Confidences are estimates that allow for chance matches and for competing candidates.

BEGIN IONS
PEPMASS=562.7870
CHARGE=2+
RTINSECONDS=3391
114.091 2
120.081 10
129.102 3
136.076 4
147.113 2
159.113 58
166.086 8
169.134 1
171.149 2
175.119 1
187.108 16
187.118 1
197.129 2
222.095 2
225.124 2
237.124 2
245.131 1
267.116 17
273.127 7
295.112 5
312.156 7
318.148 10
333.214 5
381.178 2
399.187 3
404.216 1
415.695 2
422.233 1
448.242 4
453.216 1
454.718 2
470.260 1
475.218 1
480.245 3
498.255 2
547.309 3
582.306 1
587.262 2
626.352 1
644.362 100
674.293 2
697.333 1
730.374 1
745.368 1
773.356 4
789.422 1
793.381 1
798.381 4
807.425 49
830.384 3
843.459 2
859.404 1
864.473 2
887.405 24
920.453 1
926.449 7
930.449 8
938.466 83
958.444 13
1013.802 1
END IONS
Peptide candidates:
- SVMYPVDSVK | 99%
Mods: none
Molecular formula: C50H81N11O16S
Source protein: Mitoferrin-1 (SLC25A37, Q9NYZ2)
Precursor neutral mass: 1123.559 Da
Fragment annotation:
129.102 y1-H2O
136.076 imm Y
147.113 y1
159.113 a2
169.134 internal PV-CO
187.108 b2
197.129 internal PV
267.116 internal MY-CO
295.112 internal MY
312.156 internal PVD
318.148 b3
333.214 y3
399.187 internal PVDS
404.216 y7^2
448.242 y4
475.218 internal YPVD
498.255 internal PVDSV
547.309 y5
626.352 y6-H2O
644.362 y6
789.422 y7-H2O
807.425 y7
920.453 y8-H2O
938.466 y8

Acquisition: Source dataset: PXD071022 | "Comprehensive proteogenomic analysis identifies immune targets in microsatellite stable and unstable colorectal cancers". The sample under study is from Homo sapiens. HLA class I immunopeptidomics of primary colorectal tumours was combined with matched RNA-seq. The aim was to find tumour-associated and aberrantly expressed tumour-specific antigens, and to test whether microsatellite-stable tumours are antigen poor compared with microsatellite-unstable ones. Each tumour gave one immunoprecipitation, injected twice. The sample: material: primary tumor tissue (colon); clinical group: gastrointestinal stromal tumor; extract: HLA class I peptides (W6/32 immunoprecipitation). Proteolytic digestion was not part of the sample preparation. Run on Orbitrap Ascend.